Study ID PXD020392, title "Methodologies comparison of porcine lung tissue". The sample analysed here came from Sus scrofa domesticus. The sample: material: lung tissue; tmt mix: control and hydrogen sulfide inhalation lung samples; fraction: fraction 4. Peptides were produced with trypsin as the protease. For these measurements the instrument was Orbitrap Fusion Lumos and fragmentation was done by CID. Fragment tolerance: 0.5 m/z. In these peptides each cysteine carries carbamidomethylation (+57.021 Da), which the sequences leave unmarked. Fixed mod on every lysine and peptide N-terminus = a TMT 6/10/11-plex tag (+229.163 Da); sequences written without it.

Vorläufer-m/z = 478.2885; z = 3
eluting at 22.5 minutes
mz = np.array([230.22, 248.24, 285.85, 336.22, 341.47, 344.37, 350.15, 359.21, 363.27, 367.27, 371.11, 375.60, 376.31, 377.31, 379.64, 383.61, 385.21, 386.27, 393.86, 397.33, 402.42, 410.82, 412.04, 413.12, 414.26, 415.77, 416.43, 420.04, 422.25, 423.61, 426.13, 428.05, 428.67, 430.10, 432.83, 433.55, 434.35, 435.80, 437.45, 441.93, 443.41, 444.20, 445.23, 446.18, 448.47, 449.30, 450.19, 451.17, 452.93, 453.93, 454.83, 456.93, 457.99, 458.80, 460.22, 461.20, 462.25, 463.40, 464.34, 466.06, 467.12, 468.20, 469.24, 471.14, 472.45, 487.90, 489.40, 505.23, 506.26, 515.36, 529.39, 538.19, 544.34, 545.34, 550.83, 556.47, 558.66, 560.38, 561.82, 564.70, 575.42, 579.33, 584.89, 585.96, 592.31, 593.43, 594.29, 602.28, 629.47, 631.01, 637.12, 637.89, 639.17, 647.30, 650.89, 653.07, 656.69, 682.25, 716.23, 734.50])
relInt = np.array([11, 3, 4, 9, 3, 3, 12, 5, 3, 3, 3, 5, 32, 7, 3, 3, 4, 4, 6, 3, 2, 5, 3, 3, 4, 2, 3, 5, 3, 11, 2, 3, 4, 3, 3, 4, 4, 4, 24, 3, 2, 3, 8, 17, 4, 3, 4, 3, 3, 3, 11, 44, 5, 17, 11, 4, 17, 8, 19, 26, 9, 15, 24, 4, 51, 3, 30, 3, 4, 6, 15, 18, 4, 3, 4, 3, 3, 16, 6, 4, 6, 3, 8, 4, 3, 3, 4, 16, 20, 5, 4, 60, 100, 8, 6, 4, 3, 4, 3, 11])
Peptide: RPSESSALK, probability 0.99
Mods: only the fixed ones
Precursor error: -1.0 ppm
Bonds covered: 6 of 8
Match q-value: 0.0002
Peak identities: 376.31 [y1]; 489.40 [y2]; 560.38 [y3]; 647.30 [y4]; 734.50 [y5]; 386.27 [b1]; 350.15 [b4^2]; 437.45 [b6^2]; 529.39 [b8^2]; 472.45 [precursor-18^3]; 377.31 [y1 M+1]